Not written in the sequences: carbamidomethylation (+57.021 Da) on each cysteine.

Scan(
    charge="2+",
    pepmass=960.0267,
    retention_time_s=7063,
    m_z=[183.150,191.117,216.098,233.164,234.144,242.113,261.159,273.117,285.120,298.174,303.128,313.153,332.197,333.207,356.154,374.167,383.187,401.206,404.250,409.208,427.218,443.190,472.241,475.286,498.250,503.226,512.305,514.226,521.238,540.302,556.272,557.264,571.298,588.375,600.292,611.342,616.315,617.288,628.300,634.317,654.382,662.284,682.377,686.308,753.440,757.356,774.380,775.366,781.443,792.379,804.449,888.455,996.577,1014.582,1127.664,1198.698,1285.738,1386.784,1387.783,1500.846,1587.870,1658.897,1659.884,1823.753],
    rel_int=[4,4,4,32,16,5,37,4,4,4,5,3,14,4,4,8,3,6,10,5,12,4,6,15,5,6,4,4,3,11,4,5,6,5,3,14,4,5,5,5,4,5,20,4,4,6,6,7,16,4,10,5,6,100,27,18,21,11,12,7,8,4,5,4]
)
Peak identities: 216.10 [int(NT)], 233.16 [a2], 234.14 [y2], 261.16 [b2], 273.12 [int(ASN)], 285.12 [int(SNT-H2O)], 298.17 [int(PIS)], 303.13 [int(SNT)], 332.20 [b3], 333.21 [y3], 374.17 [int(ASNT)], 401.21 [int(SEIA)], 404.25 [y4], 427.22 [int(PISE)], 475.29 [y5], 540.30 [int(PISEI)], 588.38 [y6], 611.34 [int(PISEIA)], 616.32 [b6-H2O], 617.29 [b6-NH3], 634.32 [b6], 774.38 [b8-H2O], 775.37 [b8-NH3], 792.38 [b8], 804.45 [y8], 888.46 [b9-NH3], 996.58 [y10-H2O], 1014.58 [y10], 1127.66 [y11], 1198.70 [y12], 1285.74 [y13], 1386.78 [y14], 1387.78 [y14 isotope], 1500.85 [y15], 1587.87 [y16], 1658.90 [y17]
ID: IFASNTSALPISEIAAVSK
How sure: 99%
Matched intensity: 75%; Bond coverage: 14 of 18; Protein match: Trifunctional enzyme subunit alpha, mitochondrial (HADHA, P40939); Protein's organism: Homo sapiens; Measured neutral mass: 1918.039 Da; Stretches of unproven order: I1-F2, P10-I11, S12-E13, S18-K19

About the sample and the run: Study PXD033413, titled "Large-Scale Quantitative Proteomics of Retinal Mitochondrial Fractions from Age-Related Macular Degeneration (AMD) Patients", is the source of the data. The biological source of the sample is Homo sapiens. Sample conditions: material: retinal pigment epithelium, organelle-enriched fraction; clinical group: no AMD (Minnesota Grading System stage 1). Digestion: trypsin. Instrument of acquisition: Orbitrap Fusion Lumos.